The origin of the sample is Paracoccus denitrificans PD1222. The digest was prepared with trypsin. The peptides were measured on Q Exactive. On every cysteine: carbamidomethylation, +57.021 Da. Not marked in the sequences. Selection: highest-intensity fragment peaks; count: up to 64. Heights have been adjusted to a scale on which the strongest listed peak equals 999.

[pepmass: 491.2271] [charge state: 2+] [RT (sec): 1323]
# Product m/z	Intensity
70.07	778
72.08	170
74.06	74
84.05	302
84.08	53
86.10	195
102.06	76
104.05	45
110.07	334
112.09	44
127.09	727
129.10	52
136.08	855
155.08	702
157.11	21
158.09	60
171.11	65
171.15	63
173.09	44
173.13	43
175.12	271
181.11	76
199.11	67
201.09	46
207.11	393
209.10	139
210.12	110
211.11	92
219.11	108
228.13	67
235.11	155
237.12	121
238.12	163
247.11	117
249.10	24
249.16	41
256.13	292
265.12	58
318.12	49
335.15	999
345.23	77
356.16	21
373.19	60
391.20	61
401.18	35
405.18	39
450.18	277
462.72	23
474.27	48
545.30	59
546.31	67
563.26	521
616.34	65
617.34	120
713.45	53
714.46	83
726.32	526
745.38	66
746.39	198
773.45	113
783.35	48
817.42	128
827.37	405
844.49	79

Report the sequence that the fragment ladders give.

Taking the precursor at m/z 491.2271 with its charge of 2+, we get a neutral mass of 980.440 Da.

y series, C-terminal residue first, counted from water plus a proton (19.018):
y1 175.12: +156.10 = R
y2 335.15: +160.03 = C(+57.02)
y3 450.18: +115.03 = D
y4 563.26: +113.08 = L/I
y5 726.32: +163.06 = Y
y6 827.37: +101.05 = T
From the end of the y ladder to the whole peptide (MH+): 154.08 = possibly G + P

The b series goes from the N-terminus, and its starting value is a proton (1.007):
b2 155.08: +154.07 = possibly G + P
b3 256.13: +101.05 = T

Together the steps give [gap 154.07]TYLDCR, with each open stretch written as its mass. L stands for leucine or isoleucine, which have the same mass.

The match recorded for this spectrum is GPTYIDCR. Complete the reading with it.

GP accounts for the 154.07 gap (calc. 154.074).
Calculated mass 980.439 Da; observed 980.440 Da.

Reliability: 0.99
Assignments: imm. P = 70.07, imm. T = 74.06, imm. L/I = 86.10, imm. R-17 = 112.09, a2 = 127.09, imm. Y = 136.08, b2 = 155.08, y1-18 = 157.11, y1-17 = 158.09, int(PT-28) = 171.11, y1 = 175.12, int(PT) = 199.11, a3 = 228.13, int(TY-28) = 237.12, b3-18 = 238.12, int(TY-18) = 247.11, b3 = 256.13, int(TY) = 265.12, y2-17 = 318.12, y2 = 335.15, b4-18 = 401.18, y6-18^2 = 405.18, y3 = 450.18, y7^2 = 462.72, y4 = 563.26, y5 = 726.32, y6 = 827.37
Likely interfering peptide: YAEAAEGLR/2 at m/z 490.25, with b2 = 235.11, y3 = 345.23, y4 = 474.27, y5 = 545.30, y6 = 616.34, y7 = 745.38